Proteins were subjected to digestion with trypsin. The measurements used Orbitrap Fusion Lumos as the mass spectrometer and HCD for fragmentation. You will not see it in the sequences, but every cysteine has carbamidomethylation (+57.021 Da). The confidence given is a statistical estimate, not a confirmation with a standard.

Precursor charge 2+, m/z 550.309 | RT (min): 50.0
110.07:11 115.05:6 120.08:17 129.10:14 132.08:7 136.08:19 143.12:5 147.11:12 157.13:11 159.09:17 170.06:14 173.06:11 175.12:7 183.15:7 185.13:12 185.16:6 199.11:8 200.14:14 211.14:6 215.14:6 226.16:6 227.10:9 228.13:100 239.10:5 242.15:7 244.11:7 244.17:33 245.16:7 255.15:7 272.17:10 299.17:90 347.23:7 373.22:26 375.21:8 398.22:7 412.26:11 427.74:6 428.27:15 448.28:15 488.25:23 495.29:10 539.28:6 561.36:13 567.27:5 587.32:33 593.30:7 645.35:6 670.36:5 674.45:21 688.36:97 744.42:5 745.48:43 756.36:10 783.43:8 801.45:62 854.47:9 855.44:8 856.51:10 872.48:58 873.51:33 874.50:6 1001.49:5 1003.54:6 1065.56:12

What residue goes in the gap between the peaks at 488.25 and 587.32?
The peaks are 99.07 apart, matching valine (V) with residue mass 99.07.

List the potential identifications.
  [Carbamyl]-AIALTVDTPR, probability 85%

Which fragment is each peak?
175.12 (y(1)+); 272.17 (y(2)+); 373.22 (y(3)+); 488.25 (y(4)+); 587.32 (y(5)+); 688.36 (y(6)+); 801.45 (y(7)+); 872.48 (y(8)+); 115.05 (b(1)+); 228.13 (b(2)+); 299.17 (b(3)+); 412.26 (b(4)+); 255.15 (y(2)-NH3+); 670.36 (y(6)-H2O+); 783.43 (y(7)-H2O+); 854.47 (y(8)-H2O+); 427.74 (y(8)-H2O++); 495.29 (b(5)-H2O+); 200.14 (a(2)+); 157.13 (internal IA-CO); 185.13 (internal IA); 199.11 (internal TP); 215.14 (internal LT)

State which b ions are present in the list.
b1, b2, b3 and b4.

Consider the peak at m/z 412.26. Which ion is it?
For m/z 412.26, the assignment is b(4)+: the first 4 residues (AIAL), charge 1+.

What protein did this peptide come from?
Glycolate oxidase 1 (GLO1, Q9LRR9), residues 151 to 160; it is shared, with other genes numbering 11.